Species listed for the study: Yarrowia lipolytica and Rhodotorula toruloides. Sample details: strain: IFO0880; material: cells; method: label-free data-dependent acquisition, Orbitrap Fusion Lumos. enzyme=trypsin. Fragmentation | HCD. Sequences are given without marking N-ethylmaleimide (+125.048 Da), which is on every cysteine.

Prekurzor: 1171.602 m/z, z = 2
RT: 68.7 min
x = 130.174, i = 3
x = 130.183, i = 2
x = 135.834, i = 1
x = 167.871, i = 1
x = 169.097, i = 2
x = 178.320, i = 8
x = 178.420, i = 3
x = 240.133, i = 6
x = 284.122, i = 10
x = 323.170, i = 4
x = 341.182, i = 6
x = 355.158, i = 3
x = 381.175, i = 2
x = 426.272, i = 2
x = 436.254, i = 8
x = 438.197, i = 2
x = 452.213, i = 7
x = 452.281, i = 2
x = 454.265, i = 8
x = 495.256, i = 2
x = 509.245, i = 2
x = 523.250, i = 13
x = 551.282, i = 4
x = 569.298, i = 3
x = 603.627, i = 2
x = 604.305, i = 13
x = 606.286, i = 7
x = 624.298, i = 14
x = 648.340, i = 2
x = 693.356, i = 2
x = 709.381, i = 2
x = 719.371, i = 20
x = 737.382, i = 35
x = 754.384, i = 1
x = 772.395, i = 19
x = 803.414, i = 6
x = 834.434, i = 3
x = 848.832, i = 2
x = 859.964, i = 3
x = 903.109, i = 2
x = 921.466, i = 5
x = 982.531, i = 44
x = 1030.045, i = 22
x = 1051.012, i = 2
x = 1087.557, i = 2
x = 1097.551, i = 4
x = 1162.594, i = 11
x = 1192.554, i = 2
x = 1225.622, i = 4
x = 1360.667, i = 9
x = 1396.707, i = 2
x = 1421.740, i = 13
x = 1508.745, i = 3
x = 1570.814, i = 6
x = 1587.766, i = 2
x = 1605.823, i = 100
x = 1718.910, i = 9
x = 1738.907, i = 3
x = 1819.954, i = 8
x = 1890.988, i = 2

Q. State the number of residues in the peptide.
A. Its length is 24 residues.

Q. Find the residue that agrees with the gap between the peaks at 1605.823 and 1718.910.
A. The gap is 113.087, which matches leucine or isoleucine (L/I), residue mass 113.084.

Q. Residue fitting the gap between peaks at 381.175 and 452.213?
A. A difference of 71.038 is observed; it matches alanine (A), residue mass 71.037.

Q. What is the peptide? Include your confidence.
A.
1. PADPAATLPSPVQDPLPAPASSSR [almost certain]

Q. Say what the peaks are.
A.
ion	m/z
y16	1605.823
y10	982.531
b8	737.382
y21^2	1030.045
b8-H2O	719.371
y8	772.395
b7	624.298
y14	1421.740
y6	604.305
b6	523.250
p-H2O^2	1162.594
b3	284.122
b14	1360.667
y17	1718.910
int(PAATL)	454.265
y18	1819.954
b7-H2O	606.286
b5	452.213
int(PAAT)	341.182
int(PAA)	240.133
y16^2	803.414
b16	1570.814
b10	921.466
y11	1097.551
y12	1225.622
b9	834.434
b18	1738.907
y17^2	859.964
y19	1890.988
b2	169.097
y22^2	1087.557
b4	381.175
a6	495.256
y8-H2O	754.384